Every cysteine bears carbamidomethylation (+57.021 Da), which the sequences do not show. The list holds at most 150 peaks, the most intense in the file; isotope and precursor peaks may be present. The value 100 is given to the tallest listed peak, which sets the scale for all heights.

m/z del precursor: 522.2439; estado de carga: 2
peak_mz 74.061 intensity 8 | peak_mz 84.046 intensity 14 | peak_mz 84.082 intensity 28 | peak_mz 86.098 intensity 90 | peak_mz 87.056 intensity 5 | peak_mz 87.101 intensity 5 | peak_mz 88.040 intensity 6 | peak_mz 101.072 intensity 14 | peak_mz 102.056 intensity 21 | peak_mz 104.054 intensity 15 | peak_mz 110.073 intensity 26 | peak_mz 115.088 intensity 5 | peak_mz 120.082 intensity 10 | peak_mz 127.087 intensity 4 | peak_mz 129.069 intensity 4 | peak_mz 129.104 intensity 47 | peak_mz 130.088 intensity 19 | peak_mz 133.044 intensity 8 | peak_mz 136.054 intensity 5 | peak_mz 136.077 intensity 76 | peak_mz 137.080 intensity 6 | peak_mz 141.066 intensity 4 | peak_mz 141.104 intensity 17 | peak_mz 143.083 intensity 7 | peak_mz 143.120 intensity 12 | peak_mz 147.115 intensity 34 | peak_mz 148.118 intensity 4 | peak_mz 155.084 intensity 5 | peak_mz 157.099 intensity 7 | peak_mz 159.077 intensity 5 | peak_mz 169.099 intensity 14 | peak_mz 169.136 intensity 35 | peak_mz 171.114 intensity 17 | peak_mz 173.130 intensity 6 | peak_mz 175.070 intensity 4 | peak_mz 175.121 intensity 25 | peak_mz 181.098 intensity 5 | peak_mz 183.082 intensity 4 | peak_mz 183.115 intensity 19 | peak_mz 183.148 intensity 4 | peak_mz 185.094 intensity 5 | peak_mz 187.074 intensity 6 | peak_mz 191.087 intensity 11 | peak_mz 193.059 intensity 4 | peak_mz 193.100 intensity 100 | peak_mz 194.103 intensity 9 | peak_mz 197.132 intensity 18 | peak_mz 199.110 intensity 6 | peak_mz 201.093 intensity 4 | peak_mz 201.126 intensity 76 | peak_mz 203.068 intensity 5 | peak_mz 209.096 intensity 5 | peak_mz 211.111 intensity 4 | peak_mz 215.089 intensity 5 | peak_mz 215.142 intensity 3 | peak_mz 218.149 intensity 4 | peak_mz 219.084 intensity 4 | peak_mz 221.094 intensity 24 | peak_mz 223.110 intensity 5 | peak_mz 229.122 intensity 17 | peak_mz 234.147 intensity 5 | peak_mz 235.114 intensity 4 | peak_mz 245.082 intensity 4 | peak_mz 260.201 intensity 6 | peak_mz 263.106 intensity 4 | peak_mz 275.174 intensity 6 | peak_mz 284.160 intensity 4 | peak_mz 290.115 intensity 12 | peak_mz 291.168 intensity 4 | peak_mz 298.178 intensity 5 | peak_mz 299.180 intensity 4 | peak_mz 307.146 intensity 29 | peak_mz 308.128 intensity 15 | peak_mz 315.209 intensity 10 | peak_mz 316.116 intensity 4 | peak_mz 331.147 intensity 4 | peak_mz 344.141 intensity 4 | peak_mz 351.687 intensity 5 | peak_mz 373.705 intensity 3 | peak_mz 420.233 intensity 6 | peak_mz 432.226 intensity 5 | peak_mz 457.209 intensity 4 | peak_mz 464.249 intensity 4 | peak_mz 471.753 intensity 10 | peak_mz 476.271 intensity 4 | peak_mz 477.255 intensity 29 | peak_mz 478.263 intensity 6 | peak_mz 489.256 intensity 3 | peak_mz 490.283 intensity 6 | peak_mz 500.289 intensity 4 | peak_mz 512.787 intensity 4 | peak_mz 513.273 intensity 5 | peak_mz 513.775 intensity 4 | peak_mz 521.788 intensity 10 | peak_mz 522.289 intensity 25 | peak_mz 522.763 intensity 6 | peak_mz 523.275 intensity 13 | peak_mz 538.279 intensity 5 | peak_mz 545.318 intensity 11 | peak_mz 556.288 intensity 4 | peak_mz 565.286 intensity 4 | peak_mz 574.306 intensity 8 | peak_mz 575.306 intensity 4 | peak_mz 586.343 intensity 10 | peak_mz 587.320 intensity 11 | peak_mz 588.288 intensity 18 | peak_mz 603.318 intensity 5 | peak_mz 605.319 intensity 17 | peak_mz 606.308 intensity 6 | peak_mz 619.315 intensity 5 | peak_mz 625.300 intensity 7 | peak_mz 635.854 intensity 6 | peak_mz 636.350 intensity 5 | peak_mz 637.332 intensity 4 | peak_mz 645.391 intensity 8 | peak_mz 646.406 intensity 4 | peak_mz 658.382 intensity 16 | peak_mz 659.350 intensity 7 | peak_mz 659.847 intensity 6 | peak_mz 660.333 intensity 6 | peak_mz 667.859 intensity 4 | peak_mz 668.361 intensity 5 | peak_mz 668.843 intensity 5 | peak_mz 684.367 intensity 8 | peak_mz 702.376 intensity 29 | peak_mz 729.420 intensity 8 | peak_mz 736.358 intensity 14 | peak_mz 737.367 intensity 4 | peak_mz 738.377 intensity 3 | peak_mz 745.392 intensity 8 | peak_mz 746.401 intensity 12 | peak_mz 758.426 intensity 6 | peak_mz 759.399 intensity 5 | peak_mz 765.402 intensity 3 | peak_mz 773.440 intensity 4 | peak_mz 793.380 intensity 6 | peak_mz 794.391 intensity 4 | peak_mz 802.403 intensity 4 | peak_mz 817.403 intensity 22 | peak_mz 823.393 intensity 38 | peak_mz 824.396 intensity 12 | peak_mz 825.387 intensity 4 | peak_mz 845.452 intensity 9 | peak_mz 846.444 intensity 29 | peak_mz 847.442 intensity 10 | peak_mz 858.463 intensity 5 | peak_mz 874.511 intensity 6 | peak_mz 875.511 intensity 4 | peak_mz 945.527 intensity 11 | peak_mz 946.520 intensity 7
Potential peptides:
#1 GYSMQGLCK, 99%
Formula: C43H70N12O14S2
Precursor mass error: +15.0 ppm
Explained intensity: 41%
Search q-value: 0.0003
Protein's organism: Homo sapiens
Cleavage: one end was not made by the enzyme
Ions assigned: y1 (147.115) | y2 (307.146) | y3 (420.233) | y4 (477.255) | y5 (605.319) | y6 (736.358) | y7 (823.393) | b2 (221.094) | b3 (308.128) | y1-H2O (129.104) | y1-NH3 (130.088) | y5-NH3 (588.288) | b3-H2O (290.115) | a2 (193.100) | int GLC (331.147) | imm Q-NH3 (84.046) | imm K-NH3 (84.082) | imm L/I (86.098) | imm Q (101.072) | imm M (104.054) | imm C(cam) (133.044) | imm Y (136.077) | imm L/I iso1 (87.101) | imm Y iso1 (137.080) | y1 iso1 (148.118) | a2 iso1 (194.103) | y6 iso1 (737.367) | y7 iso1 (824.396)

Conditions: Organism: Homo sapiens. Sample details: strain: HK-2; material: cells; treatment: sodium oxalate. The digest was prepared with trypsin. The spectra come from Q Exactive, and fragmentation was by HCD.